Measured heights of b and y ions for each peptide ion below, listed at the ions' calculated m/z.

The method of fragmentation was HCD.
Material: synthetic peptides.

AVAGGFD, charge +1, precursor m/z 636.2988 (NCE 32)
171.113 799 [b2], 242.150 230 [b3], 281.113 999 [y2], 299.171 130 [b4], 338.135 200 [y3], 356.193 320 [b5], 395.156 340 [y4], 466.193 450 [y5], 503.261 90 [b6]

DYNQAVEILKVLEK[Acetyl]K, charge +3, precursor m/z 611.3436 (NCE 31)
147.113 80 [y1], 279.098 250 [b2], 317.218 280 [y2], 393.140 90 [b3], 393.758 70 [y6++], 446.261 100 [y3], 450.300 30 [y7++], 506.842 130 [y8++], 521.199 30 [b4], 559.345 230 [y4],
571.363 330 [y9++], 592.236 50 [b5], 620.897 509 [y10++], 656.416 779 [y11++], 658.413 280 [y5], 720.445 350 [y12++], 777.467 999 [y13++], 786.508 250 [y6], 899.592 210 [y7], 1012.677 150 [y8],
1141.719 250 [y9], 1240.787 120 [y10], 1311.825 110 [y11]

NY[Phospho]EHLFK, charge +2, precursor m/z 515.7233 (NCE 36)
147.113 999 [y1], 294.181 859 [y2], 358.080 440 [b2], 407.265 420 [y3], 458.702 230 [y6++], 487.122 230 [b3], 544.324 300 [y4], 624.181 519 [b4], 673.367 330 [y5], 737.265 140 [b5],
916.396 549 [y6]

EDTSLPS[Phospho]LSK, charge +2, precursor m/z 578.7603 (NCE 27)
147.113 90 [y1], 234.145 120 [y2], 245.077 340 [b2], 306.144 20 [y5++], 346.124 80 [b3], 347.229 50 [y3], 433.157 50 [b4], 456.726 40 [y8++], 514.227 90 [y4], 546.241 50 [b5],
611.280 999 [y5], 724.364 270 [y6], 811.396 280 [y7], 912.444 220 [y8], 1027.471 30 [y9]